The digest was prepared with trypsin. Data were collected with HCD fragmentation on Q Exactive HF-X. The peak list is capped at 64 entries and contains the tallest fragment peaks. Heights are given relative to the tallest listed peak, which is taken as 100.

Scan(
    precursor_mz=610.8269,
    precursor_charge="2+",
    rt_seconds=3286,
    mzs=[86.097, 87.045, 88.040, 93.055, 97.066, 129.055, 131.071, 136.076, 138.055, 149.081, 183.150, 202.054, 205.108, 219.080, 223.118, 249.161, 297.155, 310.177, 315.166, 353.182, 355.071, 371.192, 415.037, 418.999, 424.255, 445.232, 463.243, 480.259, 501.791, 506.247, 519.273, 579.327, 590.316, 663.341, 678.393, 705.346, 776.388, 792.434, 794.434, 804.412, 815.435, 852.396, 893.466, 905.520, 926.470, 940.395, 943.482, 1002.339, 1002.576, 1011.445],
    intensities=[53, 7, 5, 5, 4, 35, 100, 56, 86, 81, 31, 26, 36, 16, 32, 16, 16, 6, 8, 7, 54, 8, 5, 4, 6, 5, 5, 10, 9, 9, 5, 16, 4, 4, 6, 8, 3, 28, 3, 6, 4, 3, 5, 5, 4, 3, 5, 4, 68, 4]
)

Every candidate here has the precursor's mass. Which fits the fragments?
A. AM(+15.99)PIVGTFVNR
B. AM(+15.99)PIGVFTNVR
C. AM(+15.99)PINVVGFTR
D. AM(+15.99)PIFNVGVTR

Answer: C

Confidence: 99%
Annotated peaks: 86.097 immonium L/I, 219.080 b2, 424.255 internal PINV, 480.259 y4, 501.791 y9(2+), 579.327 y5, 678.393 y6, 792.434 y7, 905.520 y8, 1002.576 y9